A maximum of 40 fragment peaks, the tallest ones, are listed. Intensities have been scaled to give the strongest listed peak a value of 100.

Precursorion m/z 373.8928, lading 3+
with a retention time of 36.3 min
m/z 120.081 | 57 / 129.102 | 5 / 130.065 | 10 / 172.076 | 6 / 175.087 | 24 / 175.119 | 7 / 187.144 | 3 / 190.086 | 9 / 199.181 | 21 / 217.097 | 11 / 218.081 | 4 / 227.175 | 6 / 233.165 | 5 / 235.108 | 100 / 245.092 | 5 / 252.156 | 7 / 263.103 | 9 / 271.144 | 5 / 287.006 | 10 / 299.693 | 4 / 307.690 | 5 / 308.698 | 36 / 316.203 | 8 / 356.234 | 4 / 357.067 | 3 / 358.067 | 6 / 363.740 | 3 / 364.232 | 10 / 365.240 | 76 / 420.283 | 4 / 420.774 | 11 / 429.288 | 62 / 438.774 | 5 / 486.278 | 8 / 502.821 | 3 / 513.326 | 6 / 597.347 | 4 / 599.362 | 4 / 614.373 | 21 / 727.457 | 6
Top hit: DFLLTARRK
Certainty: fairly high
Not ruled out: none in contention
Modifications: none
Elemental formula: C50H86N16O13
Calculated monoisotopic mass: 1118.6560 Da
Intensity explained: 58%
Cleavages seen: 3 of 8
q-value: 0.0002
From protein: Large ribosomal subunit protein eL38 (Rpl38, Q9JJI8)
Organism: Mus musculus
Neutral mass: 1118.657 Da
Residues whose order the peaks leave open: T5-K9
Fragment matches: a2 = 235.11, y7(2+) = 429.29, Imm-F = 120.08, LL-CO internal = 199.18, y5-NH3 = 614.37, y7-NH3(2+) = 420.77, y6-NH3(2+) = 364.23, b2 = 263.10, y5(2+) = 316.20, LL internal = 227.18, y6-NH3 = 727.46, y4-NH3 = 513.33, y5-NH3(2+) = 307.69, b2-H2O = 245.09, y1-H2O = 129.10, y7-H2O(2+) = 420.28, y6-H2O(2+) = 363.74, y8(2+) = 502.82

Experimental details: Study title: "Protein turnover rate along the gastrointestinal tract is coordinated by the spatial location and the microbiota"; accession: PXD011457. Sample source (organism): Mus musculus. Sample details: fraction: SAX fraction pH 11. Proteins were cut into peptides with trypsin. Peptides were fragmented with HCD.